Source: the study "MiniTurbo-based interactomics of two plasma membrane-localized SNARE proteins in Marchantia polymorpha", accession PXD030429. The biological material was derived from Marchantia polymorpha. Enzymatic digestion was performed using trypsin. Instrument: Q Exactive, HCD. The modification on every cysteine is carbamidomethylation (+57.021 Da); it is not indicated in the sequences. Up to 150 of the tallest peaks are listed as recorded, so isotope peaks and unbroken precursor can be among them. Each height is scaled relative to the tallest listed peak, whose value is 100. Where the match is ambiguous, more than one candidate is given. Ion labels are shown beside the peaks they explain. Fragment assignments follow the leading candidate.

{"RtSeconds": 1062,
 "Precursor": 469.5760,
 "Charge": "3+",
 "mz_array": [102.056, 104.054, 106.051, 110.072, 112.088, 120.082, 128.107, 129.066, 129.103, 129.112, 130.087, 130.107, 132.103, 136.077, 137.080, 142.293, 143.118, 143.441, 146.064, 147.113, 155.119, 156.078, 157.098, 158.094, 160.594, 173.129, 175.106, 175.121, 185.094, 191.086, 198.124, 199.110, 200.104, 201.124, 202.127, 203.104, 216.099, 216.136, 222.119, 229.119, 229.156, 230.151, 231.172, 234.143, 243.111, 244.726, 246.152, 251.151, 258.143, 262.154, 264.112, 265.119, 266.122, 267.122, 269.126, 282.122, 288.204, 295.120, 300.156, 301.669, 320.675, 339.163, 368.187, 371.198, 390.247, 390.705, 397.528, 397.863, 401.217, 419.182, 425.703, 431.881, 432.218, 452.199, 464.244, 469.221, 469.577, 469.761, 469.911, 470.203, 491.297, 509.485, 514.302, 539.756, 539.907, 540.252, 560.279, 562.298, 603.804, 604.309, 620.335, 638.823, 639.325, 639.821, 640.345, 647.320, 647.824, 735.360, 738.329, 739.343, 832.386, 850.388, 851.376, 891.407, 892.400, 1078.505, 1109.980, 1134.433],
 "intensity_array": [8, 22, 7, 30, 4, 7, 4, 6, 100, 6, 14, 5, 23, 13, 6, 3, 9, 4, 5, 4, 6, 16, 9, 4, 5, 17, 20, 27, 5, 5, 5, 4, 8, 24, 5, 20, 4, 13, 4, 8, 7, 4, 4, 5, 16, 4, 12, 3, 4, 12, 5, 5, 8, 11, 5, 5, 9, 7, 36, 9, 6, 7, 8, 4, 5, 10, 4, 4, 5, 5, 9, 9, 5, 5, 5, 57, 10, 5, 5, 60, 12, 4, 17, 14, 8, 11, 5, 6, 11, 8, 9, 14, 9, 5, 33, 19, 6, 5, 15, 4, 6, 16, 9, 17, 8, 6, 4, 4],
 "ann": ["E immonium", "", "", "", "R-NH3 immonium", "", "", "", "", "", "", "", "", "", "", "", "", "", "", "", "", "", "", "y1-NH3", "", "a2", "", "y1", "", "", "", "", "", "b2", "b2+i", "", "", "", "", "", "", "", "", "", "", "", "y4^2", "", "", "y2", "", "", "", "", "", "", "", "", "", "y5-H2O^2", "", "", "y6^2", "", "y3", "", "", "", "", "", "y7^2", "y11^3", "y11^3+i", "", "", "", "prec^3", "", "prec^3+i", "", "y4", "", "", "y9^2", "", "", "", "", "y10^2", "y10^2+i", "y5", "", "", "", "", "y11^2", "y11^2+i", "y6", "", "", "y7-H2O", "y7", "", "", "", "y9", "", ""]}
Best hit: LSKDIDDETKSR 0.99
Modified residues: none | Formula: C57H99N17O24 | Monoisotopic mass: 1405.7049 Da | Matched intensity: 24% | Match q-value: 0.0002 | Observed mass: 1405.706 Da